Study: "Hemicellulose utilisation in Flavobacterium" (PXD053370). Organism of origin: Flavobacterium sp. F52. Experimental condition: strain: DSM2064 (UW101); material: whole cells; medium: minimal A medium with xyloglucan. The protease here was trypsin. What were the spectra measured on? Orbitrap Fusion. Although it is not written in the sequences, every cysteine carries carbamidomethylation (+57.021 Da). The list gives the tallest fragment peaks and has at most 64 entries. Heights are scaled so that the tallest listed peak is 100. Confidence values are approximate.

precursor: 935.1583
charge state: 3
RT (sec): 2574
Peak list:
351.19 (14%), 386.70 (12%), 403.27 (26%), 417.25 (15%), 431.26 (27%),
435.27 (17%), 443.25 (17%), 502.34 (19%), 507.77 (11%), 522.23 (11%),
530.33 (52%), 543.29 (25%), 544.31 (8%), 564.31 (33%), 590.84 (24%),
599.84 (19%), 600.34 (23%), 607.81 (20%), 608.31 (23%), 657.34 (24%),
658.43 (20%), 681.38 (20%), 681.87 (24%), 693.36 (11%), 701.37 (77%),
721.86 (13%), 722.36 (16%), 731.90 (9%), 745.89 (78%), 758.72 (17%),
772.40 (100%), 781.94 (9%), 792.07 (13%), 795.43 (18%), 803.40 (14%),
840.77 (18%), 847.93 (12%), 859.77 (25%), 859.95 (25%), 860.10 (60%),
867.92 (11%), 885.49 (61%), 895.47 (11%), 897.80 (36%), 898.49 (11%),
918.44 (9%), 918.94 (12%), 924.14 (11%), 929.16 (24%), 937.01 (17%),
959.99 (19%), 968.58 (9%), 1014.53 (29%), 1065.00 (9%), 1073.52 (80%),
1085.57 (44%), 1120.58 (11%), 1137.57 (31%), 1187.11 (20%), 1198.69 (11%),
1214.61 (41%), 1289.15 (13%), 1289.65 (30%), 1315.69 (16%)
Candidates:
* LLGFVKPNVTEYEVEAELAHEFIR	99%
Formula: C130H199N31O38; Calculated mass: 2802.4592 Da; Error: -2.2 ppm
Identified fragments: y3 435.27, y4 564.31, y5 701.37, y5²⁺ 351.19, y6 772.40, y6²⁺ 386.70, y7 885.49, y7²⁺ 443.25, y8 1014.53, y8²⁺ 507.77, y9 1085.57, y9²⁺ 543.29, y10 1214.61, y10²⁺ 607.81, y11²⁺ 657.34, y12²⁺ 721.86, y13²⁺ 803.40, y14²⁺ 867.92, y15²⁺ 918.44, y18²⁺ 1073.52, y19²⁺ 1137.57, y20²⁺ 1187.11, y22²⁺ 1289.15, y22³⁺ 859.77, b4 431.26, b5 530.33, b6 658.43, b9 968.58, b11 1198.69, b11²⁺ 599.84, b12²⁺ 681.38, b13²⁺ 745.89, b14²⁺ 795.43, b15²⁺ 859.95, b16²⁺ 895.47, b17²⁺ 959.99, b20²⁺ 1120.58, y18-NH3²⁺ 1065.00, b11-H2O²⁺ 590.84, a4 403.27, prec-H2O³⁺ 929.16, int(LGFV) 417.25, b11²⁺ 13C 600.34, y10²⁺ 13C 608.31, y12²⁺ 13C 722.36, y22³⁺ 13C 860.10, y22²⁺ 13C 1289.65